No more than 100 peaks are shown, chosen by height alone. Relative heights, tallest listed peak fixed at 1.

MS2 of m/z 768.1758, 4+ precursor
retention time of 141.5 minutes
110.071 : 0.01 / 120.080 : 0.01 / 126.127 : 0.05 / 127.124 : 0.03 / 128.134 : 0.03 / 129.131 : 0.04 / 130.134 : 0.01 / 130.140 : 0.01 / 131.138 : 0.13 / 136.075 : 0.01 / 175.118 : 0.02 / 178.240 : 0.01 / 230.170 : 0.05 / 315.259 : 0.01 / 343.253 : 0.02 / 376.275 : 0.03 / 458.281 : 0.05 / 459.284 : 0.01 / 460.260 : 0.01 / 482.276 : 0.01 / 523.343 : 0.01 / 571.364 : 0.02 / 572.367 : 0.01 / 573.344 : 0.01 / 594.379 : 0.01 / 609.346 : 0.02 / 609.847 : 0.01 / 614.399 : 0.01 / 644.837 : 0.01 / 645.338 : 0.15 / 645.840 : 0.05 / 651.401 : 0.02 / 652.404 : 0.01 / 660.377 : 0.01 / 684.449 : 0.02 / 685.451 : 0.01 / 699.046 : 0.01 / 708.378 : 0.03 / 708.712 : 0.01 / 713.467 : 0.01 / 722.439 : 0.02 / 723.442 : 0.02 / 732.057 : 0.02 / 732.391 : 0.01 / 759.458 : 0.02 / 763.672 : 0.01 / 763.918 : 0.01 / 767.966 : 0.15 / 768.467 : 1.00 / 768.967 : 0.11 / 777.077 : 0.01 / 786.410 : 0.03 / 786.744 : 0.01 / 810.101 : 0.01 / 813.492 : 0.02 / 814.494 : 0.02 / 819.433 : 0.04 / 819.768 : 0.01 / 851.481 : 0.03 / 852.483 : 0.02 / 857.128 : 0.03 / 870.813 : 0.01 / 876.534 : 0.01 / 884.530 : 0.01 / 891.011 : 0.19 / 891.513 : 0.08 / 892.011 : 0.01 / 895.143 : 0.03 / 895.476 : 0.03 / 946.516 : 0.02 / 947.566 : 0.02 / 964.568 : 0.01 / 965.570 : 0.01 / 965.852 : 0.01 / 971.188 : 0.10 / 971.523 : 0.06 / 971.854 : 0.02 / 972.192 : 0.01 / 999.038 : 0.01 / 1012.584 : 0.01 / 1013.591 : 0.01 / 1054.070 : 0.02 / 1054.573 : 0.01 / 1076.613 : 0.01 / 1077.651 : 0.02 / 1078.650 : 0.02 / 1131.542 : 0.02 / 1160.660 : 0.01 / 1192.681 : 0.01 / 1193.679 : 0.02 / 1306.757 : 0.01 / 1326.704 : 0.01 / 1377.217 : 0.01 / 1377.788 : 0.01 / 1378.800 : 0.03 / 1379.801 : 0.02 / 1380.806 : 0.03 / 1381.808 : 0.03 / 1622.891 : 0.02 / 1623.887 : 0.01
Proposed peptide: (+229.16)-TEISFRPNDPK(+229.16)SYEAYVLNIVR (confident, 99%)
Modifications: a TMT 6/10/11-plex tag on the N-terminus and a TMT 6/10/11-plex tag on K11
Molecular formula: C134[13C]8H223N33[15N]2O40
Precursor error: +1.3 ppm
Intensity explained: 37%
Bond coverage: 14 of 21
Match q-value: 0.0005
Organism: Felis catus
Measured neutral mass: 3068.674 Da
Interpreted peaks: 120.080 is Imm-F, 126.127 is reporter ion, 127.124 is reporter ion, 128.134 is reporter ion, 129.131 is reporter ion, 130.134 is reporter ion, 130.140 is reporter ion, 131.138 is reporter ion, 136.075 is Imm-Y, 175.118 is y_1, 230.170 is whole tag, 460.260 is b_2, 482.276 is b_6(2+), 573.344 is b_3, 614.399 is y_5, 645.338 is b_9(2+), 645.840 is b_9(2+) isotope, 660.377 is b_4, 708.378 is b_14(3+), 708.712 is b_14(3+) isotope, 713.467 is y_6, 732.057 is b_15(3+), 732.391 is b_15(3+) isotope, 763.672 is parent-18(4+), 763.918 is parent-17(4+), 786.410 is b_16(3+), 786.744 is b_16(3+) isotope, 819.433 is b_17(3+), 819.768 is b_17(3+) isotope, 857.128 is b_18(3+), 870.813 is y_20(3+), 876.534 is y_7, 891.011 is y_13(2+), 891.513 is y_13(2+) isotope, 892.011 is y_13(2+) 2nd isotope, 895.143 is b_19(3+), 895.476 is b_19(3+) isotope, 946.516 is b_6-17, 947.566 is y_8, 965.852 is b_21(3+), 1054.070 is y_16(2+), 1054.573 is y_16(2+) isotope, 1076.613 is y_9, 1326.704 is y_11

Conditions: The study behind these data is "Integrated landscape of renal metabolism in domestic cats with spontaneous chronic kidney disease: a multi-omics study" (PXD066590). Species of origin: Felis catus. Peptides were produced with trypsin as the protease. The instrument used was Orbitrap Fusion Lumos.